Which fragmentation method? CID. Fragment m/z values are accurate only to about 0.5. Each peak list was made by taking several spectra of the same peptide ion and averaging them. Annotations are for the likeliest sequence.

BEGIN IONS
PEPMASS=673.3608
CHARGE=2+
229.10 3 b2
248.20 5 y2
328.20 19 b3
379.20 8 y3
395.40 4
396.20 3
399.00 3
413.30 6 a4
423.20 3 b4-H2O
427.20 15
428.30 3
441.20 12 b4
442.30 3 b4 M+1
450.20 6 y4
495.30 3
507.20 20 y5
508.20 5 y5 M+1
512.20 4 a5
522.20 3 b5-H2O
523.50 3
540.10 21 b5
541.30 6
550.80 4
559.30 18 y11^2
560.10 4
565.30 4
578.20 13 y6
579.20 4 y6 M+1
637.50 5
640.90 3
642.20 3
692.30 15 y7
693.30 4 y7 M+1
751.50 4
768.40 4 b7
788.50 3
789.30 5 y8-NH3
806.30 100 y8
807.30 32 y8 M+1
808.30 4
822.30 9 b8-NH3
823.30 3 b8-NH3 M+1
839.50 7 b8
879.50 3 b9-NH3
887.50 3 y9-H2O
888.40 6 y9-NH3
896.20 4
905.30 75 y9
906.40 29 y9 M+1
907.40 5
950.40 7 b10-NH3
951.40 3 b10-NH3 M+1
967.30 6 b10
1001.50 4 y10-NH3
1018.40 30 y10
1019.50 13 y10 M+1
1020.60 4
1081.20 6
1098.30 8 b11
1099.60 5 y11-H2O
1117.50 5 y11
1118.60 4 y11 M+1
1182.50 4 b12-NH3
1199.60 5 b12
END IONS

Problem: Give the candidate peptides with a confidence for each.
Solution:
- IDVLVNNAGAMTK 0.99

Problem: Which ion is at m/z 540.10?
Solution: Peak m/z 540.10 -> b5: the first 5 residues (IDVLV), charge 1+.

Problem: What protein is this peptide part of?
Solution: Uncharacterized oxidoreductase YohF (yohF, P33368), residues 81 to 93.